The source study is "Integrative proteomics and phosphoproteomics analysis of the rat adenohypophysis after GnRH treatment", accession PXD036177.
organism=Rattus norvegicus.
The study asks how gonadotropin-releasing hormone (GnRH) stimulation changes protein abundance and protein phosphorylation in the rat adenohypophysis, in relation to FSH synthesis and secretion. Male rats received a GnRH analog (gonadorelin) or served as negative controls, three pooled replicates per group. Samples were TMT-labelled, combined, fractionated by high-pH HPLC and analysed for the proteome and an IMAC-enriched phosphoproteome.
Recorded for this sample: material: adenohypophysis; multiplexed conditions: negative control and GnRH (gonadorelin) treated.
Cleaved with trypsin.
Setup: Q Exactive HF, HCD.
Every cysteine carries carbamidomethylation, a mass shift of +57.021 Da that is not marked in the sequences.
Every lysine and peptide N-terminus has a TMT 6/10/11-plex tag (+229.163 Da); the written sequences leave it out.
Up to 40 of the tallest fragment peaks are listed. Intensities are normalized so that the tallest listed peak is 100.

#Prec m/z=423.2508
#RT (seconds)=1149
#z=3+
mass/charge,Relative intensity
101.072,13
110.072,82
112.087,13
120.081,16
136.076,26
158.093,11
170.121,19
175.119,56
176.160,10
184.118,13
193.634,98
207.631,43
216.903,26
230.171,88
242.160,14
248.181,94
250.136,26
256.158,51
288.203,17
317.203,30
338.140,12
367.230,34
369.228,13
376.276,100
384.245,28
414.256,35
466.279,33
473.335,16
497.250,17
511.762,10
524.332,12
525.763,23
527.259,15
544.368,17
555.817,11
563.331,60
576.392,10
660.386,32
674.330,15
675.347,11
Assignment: SPPPPPPPPR
Conf.: 99%
Molecular formula: C57[13C]4H95N14[15N]O14
Precursor mass error: +1.4 ppm
Share of listed intensity explained: 30%
Backbone bonds with an ion: 7 of 9
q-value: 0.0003
Observed mass: 1266.731 Da
Matched peaks: immonium R-NH3 at 112.087 | y1-NH3+ at 158.093 | y1+ at 175.119 | whole tag at 230.171 | b1+ at 317.203 | y3+ at 369.228 | b2+ at 414.256 | y4+ at 466.279 | y5+ at 563.331 | y6+ at 660.386